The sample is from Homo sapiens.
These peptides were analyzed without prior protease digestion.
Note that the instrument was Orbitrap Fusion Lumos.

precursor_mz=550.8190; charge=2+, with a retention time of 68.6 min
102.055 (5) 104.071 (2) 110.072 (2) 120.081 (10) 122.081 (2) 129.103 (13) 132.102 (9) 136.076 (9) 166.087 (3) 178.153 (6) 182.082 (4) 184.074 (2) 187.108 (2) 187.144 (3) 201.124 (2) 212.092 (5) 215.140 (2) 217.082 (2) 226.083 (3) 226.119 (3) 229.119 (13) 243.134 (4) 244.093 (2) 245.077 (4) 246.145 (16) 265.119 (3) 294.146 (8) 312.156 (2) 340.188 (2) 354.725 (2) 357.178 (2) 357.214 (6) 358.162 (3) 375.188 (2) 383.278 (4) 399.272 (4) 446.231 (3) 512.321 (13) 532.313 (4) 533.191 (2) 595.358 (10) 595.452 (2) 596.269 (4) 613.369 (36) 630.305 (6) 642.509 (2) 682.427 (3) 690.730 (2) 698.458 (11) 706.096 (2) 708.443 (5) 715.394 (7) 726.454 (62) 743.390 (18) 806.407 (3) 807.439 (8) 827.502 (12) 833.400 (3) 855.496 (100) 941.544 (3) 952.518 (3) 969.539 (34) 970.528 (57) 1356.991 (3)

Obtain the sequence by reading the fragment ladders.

Precursor m/z 550.8190, charge 2+, neutral mass 1099.623 Da.

y-ion series, C-terminus onward, starting at 19.018 (water plus a proton):
y1 132.102: +113.084 = L/I
y2 246.145: +114.043 = N
y3 375.188: +129.043 = E
Interval from the last y ion to the full peptide (MH+): 725.44 = a gap, not read here

b series, read from the N-terminus, starting from a proton (1.007):
b? 383.278: +382.271 = a gap, not read here
b? 512.321: +129.043 = E
b? 613.369: +101.048 = T
b? 726.454: +113.085 = L/I
b? 855.496: +129.042 = E
b? 969.539: +114.043 = N
Whole peptide (MH+, less water) minus the last b ion: 113.08 = L/I

These steps get as far as <gap 382.271>ETLENL, leaving the gaps open. Each L may be isoleucine.

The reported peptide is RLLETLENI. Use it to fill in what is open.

RLL weighs 382.269, for the gap of 382.271.
The peptide's calculated mass is 1099.624 Da.

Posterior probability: 99%
Peak labels:
- 132.102: y1
- 246.145: y2
- 375.188: y3
- 383.278: b3
- 512.321: b4
- 613.369: b5
- 726.454: b6
- 855.496: b7
- 969.539: b8
- 229.119: y2-NH3
- 357.178: y3-H2O
- 358.162: y3-NH3
- 595.358: b5-H2O
- 708.443: b6-H2O
- 354.725: b6-H2O²⁺
- 952.518: b8-NH3
- 698.458: a6
- 827.502: a7
- 941.544: a8
- 187.144: int TL-CO
- 215.140: int TL
- 226.083: int EN-H2O
- 243.134: int LE
- 244.093: int EN
- 102.055: imm(E)